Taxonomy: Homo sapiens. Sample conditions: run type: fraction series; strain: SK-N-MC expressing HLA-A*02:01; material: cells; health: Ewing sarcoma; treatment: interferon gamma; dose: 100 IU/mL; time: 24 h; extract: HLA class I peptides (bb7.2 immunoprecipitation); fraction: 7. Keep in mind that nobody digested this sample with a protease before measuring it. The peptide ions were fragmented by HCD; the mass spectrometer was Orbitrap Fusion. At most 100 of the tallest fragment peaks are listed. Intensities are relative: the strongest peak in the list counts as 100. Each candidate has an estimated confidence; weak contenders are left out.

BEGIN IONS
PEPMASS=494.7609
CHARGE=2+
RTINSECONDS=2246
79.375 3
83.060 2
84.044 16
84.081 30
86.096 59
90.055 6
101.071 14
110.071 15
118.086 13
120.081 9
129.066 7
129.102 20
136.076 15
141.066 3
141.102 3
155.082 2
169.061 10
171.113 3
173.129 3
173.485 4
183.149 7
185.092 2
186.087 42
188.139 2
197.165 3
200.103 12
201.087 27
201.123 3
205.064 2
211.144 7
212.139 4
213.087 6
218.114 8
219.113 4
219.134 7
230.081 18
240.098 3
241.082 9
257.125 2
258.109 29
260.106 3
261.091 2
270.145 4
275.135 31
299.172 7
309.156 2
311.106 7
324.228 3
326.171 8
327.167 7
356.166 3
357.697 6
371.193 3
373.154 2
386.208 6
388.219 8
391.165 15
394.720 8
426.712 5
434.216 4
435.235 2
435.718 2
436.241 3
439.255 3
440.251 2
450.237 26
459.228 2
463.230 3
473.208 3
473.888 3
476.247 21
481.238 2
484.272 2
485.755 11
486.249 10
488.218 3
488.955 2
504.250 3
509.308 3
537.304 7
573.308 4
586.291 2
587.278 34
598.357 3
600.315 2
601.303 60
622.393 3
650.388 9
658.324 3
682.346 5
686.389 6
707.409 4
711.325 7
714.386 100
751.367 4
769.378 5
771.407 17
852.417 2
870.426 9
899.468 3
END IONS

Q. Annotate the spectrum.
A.
- 90.055: y1 +A
- 218.114: y2 +Q
- 275.135: y3 +G
- 388.219: y4 +I
- 598.357: y6 +PL
- 391.165: b3 +KM(+15.99)D
- 488.218: b4 +P
- 601.303: b5 +L
- 714.386: b6 +I
- 357.697: b6^2
- 771.407: b7 +G
- 386.208: b7^2
- 899.468: b8 +Q
- 450.237: b8^2
- 200.103: y2-H2O
- 201.087: y2-NH3
- 257.125: y3-H2O
- 258.109: y3-NH3
- 371.193: y4-NH3
- 484.272: y5-NH3
- 212.139: b2-CH4SO
- 327.167: b3-CH4SO
- 373.154: b3-H2O
- 537.304: b5-CH4SO
- 650.388: b6-CH4SO
- 707.409: b7-CH4SO
- 573.308: a5
- 686.389: a6
- 485.755: precursor-H2O^2
- 486.249: precursor-NH3^2
- 171.113: internal IG
- 183.149: internal PL-CO
- 185.092: internal DP-CO
- 186.087: internal GQ
- 211.144: internal PL
- 213.087: internal DP
- 299.172: internal IGQ
- 324.228: internal PLI
- 326.171: internal DPL
- 439.255: internal DPLI
- 473.208: internal M(+15.99)DPL
- 509.308: internal PLIGQ
- 84.044: immonium Q-NH3
- 84.081: immonium K-NH3
- 86.096: immonium L/I
- 101.071: immonium Q

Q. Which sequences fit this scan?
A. KM(+15.99)DPLIGQA [near certain, 99%]

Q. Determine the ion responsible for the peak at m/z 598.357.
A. The peak at m/z 598.357 is assigned to y6, which represents the last 6 residues (PLIGQA), charge 1+.

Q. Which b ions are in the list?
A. b3, b4, b5, b6, b7 and b8.

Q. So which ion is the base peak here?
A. m/z 714.386 represents b6, namely the first 6 residues (KMDPLI), charge 1+.